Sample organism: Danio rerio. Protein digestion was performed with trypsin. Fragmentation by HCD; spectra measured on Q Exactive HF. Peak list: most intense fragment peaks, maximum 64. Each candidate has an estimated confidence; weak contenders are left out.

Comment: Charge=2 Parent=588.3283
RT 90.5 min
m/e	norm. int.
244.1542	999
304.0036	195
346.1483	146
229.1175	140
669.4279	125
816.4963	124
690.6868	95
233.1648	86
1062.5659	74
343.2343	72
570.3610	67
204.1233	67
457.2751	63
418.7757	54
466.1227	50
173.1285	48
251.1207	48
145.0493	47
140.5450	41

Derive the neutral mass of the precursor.
The neutral mass is 1174.642 Da, from (m/z − 1.00728) × 2.

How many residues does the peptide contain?
Residues: 10.

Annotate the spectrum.
y3 (343.2343), y4 (457.2751), y5 (570.3610), y6 (669.4279), y7 (816.4963), y9 (1062.5659), b2 (229.1175)

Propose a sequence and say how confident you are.
LDMFVLNPVK (very strong)

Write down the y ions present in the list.
y3, y4, y5, y6, y7 and y9.

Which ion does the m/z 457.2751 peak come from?
m/z 457.2751 is y4: the last 4 residues (NPVK), charge 1+.

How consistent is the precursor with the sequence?
The error is 0.0 ppm, given a calculated m/z of 588.3283.